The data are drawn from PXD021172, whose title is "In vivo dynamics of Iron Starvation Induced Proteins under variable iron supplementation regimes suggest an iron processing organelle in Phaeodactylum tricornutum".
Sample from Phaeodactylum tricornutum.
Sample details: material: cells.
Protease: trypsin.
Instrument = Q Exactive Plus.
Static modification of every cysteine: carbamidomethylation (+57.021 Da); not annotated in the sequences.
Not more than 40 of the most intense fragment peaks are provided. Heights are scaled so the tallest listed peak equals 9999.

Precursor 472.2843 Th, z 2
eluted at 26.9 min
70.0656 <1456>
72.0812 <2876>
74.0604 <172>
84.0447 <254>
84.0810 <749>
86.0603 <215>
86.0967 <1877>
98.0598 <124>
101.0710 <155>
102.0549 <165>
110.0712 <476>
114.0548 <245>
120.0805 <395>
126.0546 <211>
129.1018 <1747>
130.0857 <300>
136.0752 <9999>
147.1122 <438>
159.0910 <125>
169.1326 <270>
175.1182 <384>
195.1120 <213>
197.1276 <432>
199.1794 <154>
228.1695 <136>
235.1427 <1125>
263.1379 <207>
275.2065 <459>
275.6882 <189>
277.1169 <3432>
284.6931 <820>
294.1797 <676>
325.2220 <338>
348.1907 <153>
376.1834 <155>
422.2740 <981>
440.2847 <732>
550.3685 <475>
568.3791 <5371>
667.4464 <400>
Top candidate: (ac)-AYVPPVKK (high)
PTMs: acetylation on the N-terminus
Molecular formula: C46H74N10O11
Monoisotopic mass: 942.5539 Da
Error: +0.2 ppm
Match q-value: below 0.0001
Protein match: Small ribosomal subunit protein uS10 domain-containing protein (PTTT1_LOCUS33164, A0A8J9X5R5)
Neutral mass: 942.554 Da
Annotated peaks: 70.0656: imm. P, 72.0812: imm. V, 84.0810: imm. K-NH3, 86.0603: a1, 114.0548: b1, 129.1018: y1-H2O, 130.0857: y1-NH3, 136.0752: imm. Y, 147.1122: y1, 169.1326: internal VP-CO, 195.1120: internal PP, 197.1276: internal VP, 228.1695: internal VK, 235.1427: internal YV-CO, 263.1379: internal YV, 275.2065: y2, 277.1169: b2, 284.6931: y5^2+, 294.1797: internal VPP, 325.2220: internal PVK, 348.1907: a3, 376.1834: b3, 422.2740: internal PPVK, 568.3791: y5, 667.4464: y6